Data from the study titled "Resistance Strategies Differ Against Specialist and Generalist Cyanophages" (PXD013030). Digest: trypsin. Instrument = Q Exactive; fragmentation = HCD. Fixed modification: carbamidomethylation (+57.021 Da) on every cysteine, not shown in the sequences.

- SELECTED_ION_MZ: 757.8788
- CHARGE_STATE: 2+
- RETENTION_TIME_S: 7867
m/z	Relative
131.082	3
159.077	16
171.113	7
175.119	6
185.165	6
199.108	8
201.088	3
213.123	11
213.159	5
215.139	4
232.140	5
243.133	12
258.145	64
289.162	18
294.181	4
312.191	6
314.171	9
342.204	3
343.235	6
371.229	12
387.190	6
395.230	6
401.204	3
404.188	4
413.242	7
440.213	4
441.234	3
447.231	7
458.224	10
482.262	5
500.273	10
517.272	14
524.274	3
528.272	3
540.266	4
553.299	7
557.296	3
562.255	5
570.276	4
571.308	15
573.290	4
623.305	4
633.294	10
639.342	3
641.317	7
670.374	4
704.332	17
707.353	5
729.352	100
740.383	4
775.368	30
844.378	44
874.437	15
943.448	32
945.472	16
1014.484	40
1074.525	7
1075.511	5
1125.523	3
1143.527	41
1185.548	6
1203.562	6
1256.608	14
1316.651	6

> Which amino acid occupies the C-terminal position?
Arginine (R)

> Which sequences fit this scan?
TPLT[Formyl]EAVAAADSQGR
Certainty: fairly confident, 90%
Other candidates: none found

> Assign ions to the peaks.
y8 at 775.368 | y7 at 704.332 | y10 at 945.472 | y9 at 874.437 | y6 at 633.294 | b2 at 199.108 | y11 at 1074.525 | y4 at 447.231 | b6 at 641.317 | a2 at 171.113 | a4 at 413.242 | b3 at 312.191 | y12 at 1203.562 | y13 at 1316.651 | y1 at 175.119 | y12-H2O at 1185.548 | y2 at 232.140 | y5 at 562.255 | y14 2+ at 707.353 | b7 at 740.383 | b3-H2O at 294.181 | PLT[Formyl]EA internal at 540.266 | b6-H2O at 623.305 | b5 at 570.276 | b4 at 441.234

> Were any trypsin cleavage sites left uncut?
No site was missed.

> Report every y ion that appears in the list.
y1, y2, y4, y5, y6, y7, y8, y9, y10, y11, y12, y13 and y14.